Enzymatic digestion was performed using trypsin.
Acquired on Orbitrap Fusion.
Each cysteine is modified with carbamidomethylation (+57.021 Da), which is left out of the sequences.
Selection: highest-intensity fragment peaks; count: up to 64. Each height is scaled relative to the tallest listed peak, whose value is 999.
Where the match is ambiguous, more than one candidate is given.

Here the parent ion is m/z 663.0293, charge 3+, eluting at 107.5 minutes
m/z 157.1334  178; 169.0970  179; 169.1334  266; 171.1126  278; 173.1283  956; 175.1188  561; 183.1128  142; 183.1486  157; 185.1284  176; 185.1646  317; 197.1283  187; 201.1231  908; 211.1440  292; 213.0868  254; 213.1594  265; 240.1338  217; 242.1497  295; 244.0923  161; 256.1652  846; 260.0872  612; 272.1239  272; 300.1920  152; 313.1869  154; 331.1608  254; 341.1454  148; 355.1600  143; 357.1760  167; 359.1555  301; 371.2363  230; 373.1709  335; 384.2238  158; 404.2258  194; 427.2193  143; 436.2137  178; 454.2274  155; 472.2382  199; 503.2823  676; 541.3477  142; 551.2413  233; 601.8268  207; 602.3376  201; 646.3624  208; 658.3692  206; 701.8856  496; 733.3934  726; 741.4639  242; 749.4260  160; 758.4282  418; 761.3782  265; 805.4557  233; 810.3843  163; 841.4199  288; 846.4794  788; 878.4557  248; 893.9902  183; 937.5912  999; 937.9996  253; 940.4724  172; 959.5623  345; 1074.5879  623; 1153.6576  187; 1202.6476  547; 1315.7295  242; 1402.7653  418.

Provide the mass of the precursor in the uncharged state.
That works out to 1986.066 Da: (m/z − 1.00728) × 3.

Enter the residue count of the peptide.
18 residues.

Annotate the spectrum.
{"a2": 173.13, "y1": 175.12, "b2-H2O": 183.11, "VL-CO internal": 185.16, "b2": 201.12, "VL internal": 213.16, "b3-H2O": 240.13, "LQ internal": 242.15, "QD internal": 244.09, "SGD internal": 260.09, "GDV internal": 272.12, "VLS internal": 300.19, "b4-H2O": 355.16, "LQD internal": 357.18, "SGDV internal": 359.16, "b4": 373.17, "y3": 404.23, "b5-H2O": 454.23, "b5": 472.24, "y10 2+": 601.83, "y5": 646.36, "y11 2+": 658.37, "y12 2+": 701.89, "y6": 733.39, "y13-H2O 2+": 749.43, "y13 2+": 758.43, "y7": 846.48, "y16 2+": 893.99, "y8": 959.56, "y9": 1074.59, "y10": 1202.65, "y11": 1315.73, "y12": 1402.77}

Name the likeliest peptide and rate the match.
1) LSGDVLSLQDILSNKQTR: firm, 99%

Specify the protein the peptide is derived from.
DNA recombination protein RmuC homolog (SPO3361, Q5LN51, Ruegeria pomeroyi), residues 161 to 178.

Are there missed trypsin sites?
1, after K15.

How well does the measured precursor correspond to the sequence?
Against the calculated m/z of 663.0321, the error is -4.3 ppm.

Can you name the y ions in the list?
y1, y3, y5, y6, y7, y8, y9, y10, y11, y12, y13 and y16.